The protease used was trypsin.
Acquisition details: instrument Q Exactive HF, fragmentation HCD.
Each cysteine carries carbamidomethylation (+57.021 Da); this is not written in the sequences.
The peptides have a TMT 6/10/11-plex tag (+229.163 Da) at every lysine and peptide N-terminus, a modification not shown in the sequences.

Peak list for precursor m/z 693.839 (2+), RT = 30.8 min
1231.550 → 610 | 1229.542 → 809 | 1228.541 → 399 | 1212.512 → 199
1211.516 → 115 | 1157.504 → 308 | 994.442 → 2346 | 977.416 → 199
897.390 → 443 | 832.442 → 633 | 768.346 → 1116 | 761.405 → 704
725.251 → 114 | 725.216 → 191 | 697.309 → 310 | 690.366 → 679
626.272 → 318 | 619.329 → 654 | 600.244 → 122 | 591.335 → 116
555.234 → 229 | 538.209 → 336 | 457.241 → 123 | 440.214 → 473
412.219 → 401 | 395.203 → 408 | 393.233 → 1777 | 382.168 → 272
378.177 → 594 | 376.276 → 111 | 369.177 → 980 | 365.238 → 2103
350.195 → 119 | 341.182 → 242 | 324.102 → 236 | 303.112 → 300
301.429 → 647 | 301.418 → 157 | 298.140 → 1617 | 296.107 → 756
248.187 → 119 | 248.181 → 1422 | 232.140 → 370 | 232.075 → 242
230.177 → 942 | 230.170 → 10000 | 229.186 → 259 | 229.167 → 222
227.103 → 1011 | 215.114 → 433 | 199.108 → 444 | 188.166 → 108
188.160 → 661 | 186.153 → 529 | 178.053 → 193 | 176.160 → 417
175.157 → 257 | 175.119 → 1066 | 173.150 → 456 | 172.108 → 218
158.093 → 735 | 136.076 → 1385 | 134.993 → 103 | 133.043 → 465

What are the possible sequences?
- YPEAAACYGR (prob. 99%)

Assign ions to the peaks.
133.043 = imm. C(cam); 136.076 = imm. Y; 158.093 = y1-NH3; 175.119 = y1; 215.114 = y2-NH3; 230.170 = cleaved tag; 232.140 = y2; 298.140 = internal PEA; 303.112 = internal AAC; 365.238 = a1; 369.177 = internal PEAA; 378.177 = y3-NH3; 393.233 = b1; 395.203 = y3; 440.214 = internal PEAAA; 538.209 = y4-NH3; 555.234 = y4; 591.335 = a3; 600.244 = internal PEAAAC; 619.329 = b3; 626.272 = y5; 690.366 = b4; 697.309 = y6; 761.405 = b5; 768.346 = y7; 832.442 = b6; 897.390 = y8; 977.416 = y9-NH3; 994.442 = y9

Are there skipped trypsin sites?
No missed sites.

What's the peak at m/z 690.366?
At m/z 690.366: b4, corresponding to the first 4 residues (YPEA), charge 1+.

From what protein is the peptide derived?
E3 ubiquitin-protein ligase CHIP (Stub1, Q9WUD1), residues 43 to 52.